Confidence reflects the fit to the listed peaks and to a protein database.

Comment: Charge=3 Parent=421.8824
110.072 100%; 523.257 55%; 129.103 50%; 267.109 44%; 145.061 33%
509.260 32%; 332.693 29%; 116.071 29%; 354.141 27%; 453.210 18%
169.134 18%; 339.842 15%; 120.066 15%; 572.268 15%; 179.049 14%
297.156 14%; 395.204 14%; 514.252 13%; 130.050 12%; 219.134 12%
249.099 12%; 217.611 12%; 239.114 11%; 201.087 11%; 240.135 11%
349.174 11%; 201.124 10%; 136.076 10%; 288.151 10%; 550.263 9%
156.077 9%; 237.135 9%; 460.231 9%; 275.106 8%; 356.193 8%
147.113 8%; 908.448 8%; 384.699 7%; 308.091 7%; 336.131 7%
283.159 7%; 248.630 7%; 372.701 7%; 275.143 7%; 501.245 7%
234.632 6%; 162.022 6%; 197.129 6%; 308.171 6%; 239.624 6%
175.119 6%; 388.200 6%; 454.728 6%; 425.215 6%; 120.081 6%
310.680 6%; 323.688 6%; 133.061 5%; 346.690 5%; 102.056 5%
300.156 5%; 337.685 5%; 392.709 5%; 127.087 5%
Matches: {"HEKTPVSEHVT": 0.99}
Mods: none; Chemical formula: C54H86N16O19; Explained intensity: 54%; Bond coverage: 8 of 10; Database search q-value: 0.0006; Source protein: Albumin (Alb, P07724); Taxon: Mus musculus; Measured neutral mass: 1262.625 Da; Order taken from the database: H1-E2, S7-E8
Explained peaks:
102.056,y(1)-H2O
110.072,imm(H)
120.066,y(1)
169.134,internal PV-CO
197.129,internal PV
201.124,y(2)-H2O
219.134,y(2)
237.135,internal HV
239.114,a(2)
239.624,b(4)-H2O(2+)
248.630,b(4)(2+)
249.099,b(2)-H2O
267.109,b(2)
288.151,b(5)-H2O(2+)
297.156,b(5)(2+)
336.131,internal SEH-H2O
337.685,b(6)-H2O(2+)
346.690,b(6)(2+)
354.141,internal SEH
356.193,y(3)
384.699,y(7)(2+)
395.204,b(3)
453.210,internal VSEH
454.728,b(8)(2+)
514.252,b(9)-H2O(2+)
523.257,b(9)(2+)
550.263,internal PVSEH
572.268,y(5)
908.448,b(8)

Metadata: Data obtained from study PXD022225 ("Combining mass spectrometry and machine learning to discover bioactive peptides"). The biological material was derived from Mus musculus. No protease was used to prepare these peptides. Ions fragmented via HCD.